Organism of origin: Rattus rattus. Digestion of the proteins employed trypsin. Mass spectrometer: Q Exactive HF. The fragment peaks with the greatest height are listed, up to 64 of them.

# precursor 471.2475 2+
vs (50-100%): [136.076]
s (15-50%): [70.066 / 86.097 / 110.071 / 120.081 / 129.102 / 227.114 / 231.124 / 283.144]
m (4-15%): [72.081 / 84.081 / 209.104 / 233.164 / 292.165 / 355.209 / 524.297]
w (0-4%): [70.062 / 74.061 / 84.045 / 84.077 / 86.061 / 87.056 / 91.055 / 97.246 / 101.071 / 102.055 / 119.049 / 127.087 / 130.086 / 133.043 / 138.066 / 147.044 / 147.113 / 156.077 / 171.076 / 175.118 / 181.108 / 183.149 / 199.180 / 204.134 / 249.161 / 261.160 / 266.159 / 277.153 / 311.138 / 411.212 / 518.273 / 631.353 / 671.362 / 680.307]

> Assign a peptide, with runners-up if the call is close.
YFLYKHA (confidence 90%)

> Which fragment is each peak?
84.081 -> imm(K-17), 86.097 -> imm(L/I), 110.071 -> imm(H), 120.081 -> imm(F), 136.076 -> imm(Y), 209.104 -> y2-18, 227.114 -> y2, 233.164 -> int FL-28, 249.161 -> int LY-28, 261.160 -> int FL, 266.159 -> int KH, 277.153 -> int LY, 283.144 -> a2, 292.165 -> int YK, 311.138 -> b2, 355.209 -> y3, 518.273 -> y4, 631.353 -> y5

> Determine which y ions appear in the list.
y2, y3, y4 and y5.

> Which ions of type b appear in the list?
b2.

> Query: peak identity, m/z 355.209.
At m/z 355.209 the ion is y3, which denotes the last 3 residues (KHA), charge 1+.